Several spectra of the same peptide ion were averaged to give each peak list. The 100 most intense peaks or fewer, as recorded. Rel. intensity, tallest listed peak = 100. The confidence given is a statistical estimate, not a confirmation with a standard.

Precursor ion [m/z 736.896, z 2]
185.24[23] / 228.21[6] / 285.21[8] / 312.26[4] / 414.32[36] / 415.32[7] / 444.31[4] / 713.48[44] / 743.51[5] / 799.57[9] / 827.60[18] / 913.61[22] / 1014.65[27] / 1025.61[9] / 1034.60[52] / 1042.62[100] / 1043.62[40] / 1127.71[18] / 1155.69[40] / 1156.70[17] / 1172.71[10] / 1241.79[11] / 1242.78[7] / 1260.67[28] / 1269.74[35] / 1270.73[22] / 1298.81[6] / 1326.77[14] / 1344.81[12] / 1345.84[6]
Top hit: RQEWLLSELNGK (confident, 99%)
Modified residues: none; Molecular formula: C65H105N19O20; Intensity explained: 71%; Cleavages seen: 8 of 11; Protein: Phosphoenolpyruvate carboxylase 2 (PEP4, P51059); Protein positions: 482-493; Species: Zea mays; Order not shown by the fragments: R1-Q2, W4-L5, L6-S7
Fragment matches: [(285.21, "b2+"), (414.32, "b3+"), (415.32, "b3+ iso1"), (713.48, "b5+"), (743.51, "y7-NH3+"), (913.61, "b7+"), (1014.65, "a8+"), (1025.61, "b8-NH3+"), (1042.62, "b8+"), (1043.62, "b8+ iso1"), (1127.71, "a9+"), (1155.69, "b9+"), (1156.70, "b9+ iso1"), (1241.79, "a10+"), (1269.74, "b10+"), (1270.73, "b10+ iso1"), (1326.77, "b11+")]

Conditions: organism=Zea mays. Fragmentation | HCD. Fragments were measured at unit resolution, so match them within 0.5 m/z.